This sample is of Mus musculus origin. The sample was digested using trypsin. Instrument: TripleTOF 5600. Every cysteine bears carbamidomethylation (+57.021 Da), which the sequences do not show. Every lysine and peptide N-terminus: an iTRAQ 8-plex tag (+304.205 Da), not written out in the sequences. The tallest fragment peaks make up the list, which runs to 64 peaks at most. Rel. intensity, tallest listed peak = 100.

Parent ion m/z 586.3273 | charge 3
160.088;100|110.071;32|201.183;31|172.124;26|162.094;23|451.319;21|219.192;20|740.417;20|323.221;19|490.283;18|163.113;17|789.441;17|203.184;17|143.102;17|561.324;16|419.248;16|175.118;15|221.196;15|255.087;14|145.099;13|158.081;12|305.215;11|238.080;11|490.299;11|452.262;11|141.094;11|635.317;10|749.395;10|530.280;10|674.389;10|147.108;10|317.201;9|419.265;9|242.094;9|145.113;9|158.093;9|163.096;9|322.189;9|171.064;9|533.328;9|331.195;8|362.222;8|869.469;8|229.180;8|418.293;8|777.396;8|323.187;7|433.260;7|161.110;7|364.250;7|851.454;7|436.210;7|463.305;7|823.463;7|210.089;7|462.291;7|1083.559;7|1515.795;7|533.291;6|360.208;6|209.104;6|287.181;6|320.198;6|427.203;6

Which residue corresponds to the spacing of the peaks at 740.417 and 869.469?
Peak-to-peak difference 129.052; matches glutamate (E), residue mass 129.043.

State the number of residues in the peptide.
13 amino acid residues.

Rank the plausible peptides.
NAALDVEPIHAFR 90%

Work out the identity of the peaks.
175.118 [y1] | 322.189 [y2] | 530.280 [y4] | 740.417 [y6] | 869.469 [y7] | 1083.559 [y9] | 419.248 [b1] | 490.299 [b2] | 561.324 [b3] | 789.441 [b5] | 158.093 [y1-NH3] | 851.454 [y7-H2O] | 462.291 [a2] | 533.328 [a3] | 110.071 [H immonium] | 305.215 [intact tag]

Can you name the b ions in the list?
b1, b2, b3 and b5.